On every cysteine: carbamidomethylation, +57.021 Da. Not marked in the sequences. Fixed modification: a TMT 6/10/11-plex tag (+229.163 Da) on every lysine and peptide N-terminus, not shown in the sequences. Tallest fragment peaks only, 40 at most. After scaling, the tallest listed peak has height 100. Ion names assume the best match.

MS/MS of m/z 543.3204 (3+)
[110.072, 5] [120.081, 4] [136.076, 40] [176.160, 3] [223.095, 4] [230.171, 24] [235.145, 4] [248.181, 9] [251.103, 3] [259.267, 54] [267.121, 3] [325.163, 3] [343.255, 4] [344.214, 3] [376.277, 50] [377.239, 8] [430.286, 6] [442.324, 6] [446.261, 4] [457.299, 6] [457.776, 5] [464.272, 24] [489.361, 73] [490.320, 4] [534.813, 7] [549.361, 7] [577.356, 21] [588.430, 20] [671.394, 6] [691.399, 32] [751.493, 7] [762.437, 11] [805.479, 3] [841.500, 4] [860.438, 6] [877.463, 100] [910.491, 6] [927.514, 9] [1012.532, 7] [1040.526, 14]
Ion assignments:
877.463,b6
489.361,y2
376.277,y1
136.076,Y immonium
691.399,b4
464.272,b2
230.171,intact tag
577.356,b3
588.430,y3
1040.526,b7
762.437,b5
377.239,b1
549.361,a3
1012.532,a7
751.493,y4
860.438,b6-NH3
120.081,F immonium
446.261,b2-H2O
Proposed peptides:
1. FSINADYVIK, probability 99%
Monoisotopic mass: 1626.9387 Da | Intensity explained: 74% | Source protein: Spore photoproduct lyase (splB, P37956) | Protein's organism: Bacillus subtilis

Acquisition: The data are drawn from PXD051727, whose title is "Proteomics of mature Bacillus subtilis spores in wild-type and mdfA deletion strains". Taxonomy: Bacillus subtilis PY79. Sample details: strain: PY79; material: mature spores; extract: high pH reversed-phase peptide fraction; fraction: 6. Proteins were cut into peptides with trypsin. MS instrument: Orbitrap Fusion.